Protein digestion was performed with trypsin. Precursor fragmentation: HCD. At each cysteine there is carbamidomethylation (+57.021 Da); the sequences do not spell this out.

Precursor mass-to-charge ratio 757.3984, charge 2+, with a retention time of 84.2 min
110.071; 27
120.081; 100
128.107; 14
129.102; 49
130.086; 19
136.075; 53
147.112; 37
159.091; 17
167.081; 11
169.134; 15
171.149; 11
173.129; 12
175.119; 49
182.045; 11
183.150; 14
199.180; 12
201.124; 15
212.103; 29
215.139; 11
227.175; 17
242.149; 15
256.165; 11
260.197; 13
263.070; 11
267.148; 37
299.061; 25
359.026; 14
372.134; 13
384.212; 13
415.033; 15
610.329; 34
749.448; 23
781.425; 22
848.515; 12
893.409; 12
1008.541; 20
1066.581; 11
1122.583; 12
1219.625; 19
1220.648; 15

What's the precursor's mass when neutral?
1512.782 Da, from (m/z − 1.00728) × 2.

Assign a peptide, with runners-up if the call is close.
FFPNCVFLQTLK
Reliability: almost certain
Other candidates: -

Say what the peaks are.
- 120.08: imm(F)
- 129.10: y1-H2O
- 130.09: y1-NH3
- 147.11: y1
- 260.20: y2
- 267.15: a2
- 610.33: y10++
- 749.45: y6
- 848.52: y7
- 1008.54: y8
- 1122.58: y9
- 1219.63: y10

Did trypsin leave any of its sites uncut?
The peptide contains none.

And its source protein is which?
Baculoviral IAP repeat-containing protein 1b (Naip2, Q9QUK4), residues 338 to 349 (other genes whose proteins hold it: 1).